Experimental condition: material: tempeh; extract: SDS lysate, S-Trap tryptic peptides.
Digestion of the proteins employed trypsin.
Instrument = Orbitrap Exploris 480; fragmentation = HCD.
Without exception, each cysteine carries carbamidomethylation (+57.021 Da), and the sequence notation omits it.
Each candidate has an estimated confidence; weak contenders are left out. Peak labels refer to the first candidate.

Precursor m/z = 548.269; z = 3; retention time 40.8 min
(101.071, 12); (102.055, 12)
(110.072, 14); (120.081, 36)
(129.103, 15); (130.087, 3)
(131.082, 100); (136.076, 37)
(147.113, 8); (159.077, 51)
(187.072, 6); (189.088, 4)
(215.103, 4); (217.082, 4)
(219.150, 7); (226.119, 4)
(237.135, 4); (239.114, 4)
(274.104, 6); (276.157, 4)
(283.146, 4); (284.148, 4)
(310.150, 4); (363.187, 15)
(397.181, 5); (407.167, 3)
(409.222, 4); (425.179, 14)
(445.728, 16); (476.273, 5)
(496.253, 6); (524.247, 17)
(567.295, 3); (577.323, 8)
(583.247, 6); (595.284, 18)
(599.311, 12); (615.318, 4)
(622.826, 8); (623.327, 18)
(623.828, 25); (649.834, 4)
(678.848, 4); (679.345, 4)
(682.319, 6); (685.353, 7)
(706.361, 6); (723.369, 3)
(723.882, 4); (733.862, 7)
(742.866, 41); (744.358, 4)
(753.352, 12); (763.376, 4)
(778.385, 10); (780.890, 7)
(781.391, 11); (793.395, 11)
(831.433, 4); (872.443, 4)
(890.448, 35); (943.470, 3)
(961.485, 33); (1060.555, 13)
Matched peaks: 147.113: y1; 276.157: y2; 363.187: y3; 476.273: y4; 577.323: y5; 706.361: y6; 793.395: y7; 890.448: y8; 445.728: y8++; 961.485: y9; 1060.555: y10; 599.311: y11++; 649.834: y12++; 685.353: y13++; 742.866: y14++; 778.385: y15++; 159.077: b2; 274.104: b3; 583.247: b6; 682.319: b7; 753.352: b8; 129.103: y1-H2O; 130.087: y1-NH3; 872.443: y8-H2O; 943.470: y9-H2O; 733.862: y14-H2O++; 131.082: a2; 187.072: int AD; 189.088: int SE-CO; 217.082: int SE; 237.135: int HV; 239.114: int TH; 310.150: int ATH; 409.222: int ATHV; 425.179: int DATH; 102.055: imm(E); 110.072: imm(H)
Ranked matches:
* SADATHVAPSETISEK (high)
Mods: none; Monoisotopic mass: 1641.7846 Da; Cleavages seen: 15 of 15; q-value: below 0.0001; Precursor neutral mass: 1641.785 Da